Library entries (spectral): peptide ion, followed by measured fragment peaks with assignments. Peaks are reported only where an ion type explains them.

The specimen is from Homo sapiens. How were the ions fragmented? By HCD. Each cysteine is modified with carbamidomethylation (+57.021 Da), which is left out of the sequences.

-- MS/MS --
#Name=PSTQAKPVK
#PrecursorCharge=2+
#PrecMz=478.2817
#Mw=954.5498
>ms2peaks
  m/z:129.102 abundance:9736 ann:y_1-H2O
  m/z:130.086 abundance:7612 ann:y_1-NH3
  m/z:147.113 abundance:7241 ann:y_1
  m/z:157.097 abundance:6885 ann:a_2
  m/z:167.082 abundance:1221 ann:b_2-H2O
  m/z:185.092 abundance:6099 ann:b_2
  m/z:200.139 abundance:2283 ann:int AK
  m/z:230.113 abundance:1802 ann:int TQ
  m/z:268.129 abundance:2544 ann:b_3-H2O
  m/z:301.150 abundance:1354 ann:int TQA
  m/z:343.232 abundance:10000 ann:y_3
  m/z:377.235 abundance:1625 ann:y_7-H2O++
  m/z:388.182 abundance:2456 ann:int STQA
  m/z:471.328 abundance:2585 ann:y_4
  m/z:542.368 abundance:2350 ann:y_5
  m/z:771.472 abundance:6416 ann:y_7
  m/z:809.456 abundance:2281 ann:b_8
  m/z:858.506 abundance:8813 ann:y_8
P(correct): 0.99

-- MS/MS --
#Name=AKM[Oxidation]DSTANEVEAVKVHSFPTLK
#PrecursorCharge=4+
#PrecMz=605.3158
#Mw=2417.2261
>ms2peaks
  m/z:120.081 abundance:1752 ann:immonium F
  m/z:129.102 abundance:10000 ann:y_1-H2O
  m/z:130.086 abundance:1830 ann:y_1-NH3
  m/z:147.113 abundance:4865 ann:y_1
  m/z:260.197 abundance:3575 ann:y_2
  m/z:300.156 abundance:2170 ann:int VEA
  m/z:330.148 abundance:2202 ann:b_3-NH3
  m/z:458.298 abundance:5065 ann:y_4
  m/z:613.868 abundance:1657 ann:y_11++
  m/z:650.283 abundance:1621 ann:b_6
  m/z:669.382 abundance:2185 ann:y_12-H2O++
  m/z:678.387 abundance:4592 ann:y_12++
  m/z:721.320 abundance:2283 ann:b_7
  m/z:727.924 abundance:1912 ann:y_13++
  m/z:829.458 abundance:5030 ann:y_7
  m/z:835.360 abundance:2144 ann:b_8
  m/z:928.529 abundance:3058 ann:y_8
  m/z:964.406 abundance:1803 ann:b_9
  m/z:1056.629 abundance:2020 ann:y_9
P(correct): 0.99